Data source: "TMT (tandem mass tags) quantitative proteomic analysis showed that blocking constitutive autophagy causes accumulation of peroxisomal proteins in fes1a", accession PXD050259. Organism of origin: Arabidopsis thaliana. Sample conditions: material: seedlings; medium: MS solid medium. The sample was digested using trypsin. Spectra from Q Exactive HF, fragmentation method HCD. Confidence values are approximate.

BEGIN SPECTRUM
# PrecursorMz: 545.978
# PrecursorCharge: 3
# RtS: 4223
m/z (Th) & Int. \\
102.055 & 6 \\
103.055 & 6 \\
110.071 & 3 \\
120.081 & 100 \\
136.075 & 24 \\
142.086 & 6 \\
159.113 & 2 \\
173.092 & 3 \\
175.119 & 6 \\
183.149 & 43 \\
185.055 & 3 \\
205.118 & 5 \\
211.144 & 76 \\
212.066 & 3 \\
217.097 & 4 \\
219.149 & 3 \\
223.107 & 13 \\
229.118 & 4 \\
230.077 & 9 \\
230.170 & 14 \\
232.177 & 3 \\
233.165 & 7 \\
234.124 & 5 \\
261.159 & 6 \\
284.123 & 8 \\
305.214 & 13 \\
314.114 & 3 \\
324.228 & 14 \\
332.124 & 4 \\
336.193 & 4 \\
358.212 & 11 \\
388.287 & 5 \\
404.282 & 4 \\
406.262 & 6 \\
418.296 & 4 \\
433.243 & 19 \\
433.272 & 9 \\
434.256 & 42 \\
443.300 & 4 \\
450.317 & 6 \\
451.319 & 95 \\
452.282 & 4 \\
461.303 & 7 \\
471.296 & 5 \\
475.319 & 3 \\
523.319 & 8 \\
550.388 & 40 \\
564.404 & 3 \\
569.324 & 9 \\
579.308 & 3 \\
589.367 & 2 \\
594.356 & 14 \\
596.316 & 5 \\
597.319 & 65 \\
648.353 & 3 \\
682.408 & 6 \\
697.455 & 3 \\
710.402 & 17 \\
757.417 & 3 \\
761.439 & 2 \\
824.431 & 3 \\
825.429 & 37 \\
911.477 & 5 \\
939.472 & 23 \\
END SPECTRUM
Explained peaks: 451.319 is y1 +K[TMTpro], 550.388 is y2 +V, 697.455 is y3 +F, 434.256 is b1 +[TMTpro]-E, 597.319 is b2 +Y, 710.402 is b3 +I, 825.429 is b4 +D, 939.472 is b5 +N, 579.308 is b2-H2O, 406.262 is a1, 569.324 is a2, 682.408 is a3, 911.477 is a5, 229.118 is int. ID, 230.077 is int. DN, 102.055 is imm(E), 120.081 is imm(F), 136.075 is imm(Y), 305.214 is intact tag
Best candidate: [TMTpro]-EYIDNFVK[TMTpro] (99%)
Modifications: a TMTpro tag on the N-terminus and a TMTpro tag on K8 | Elemental formula: C64[13C]14H120N12[15N]4O21 | Bond coverage: 7 of 7 | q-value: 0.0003 | Measured neutral mass: 1634.912 Da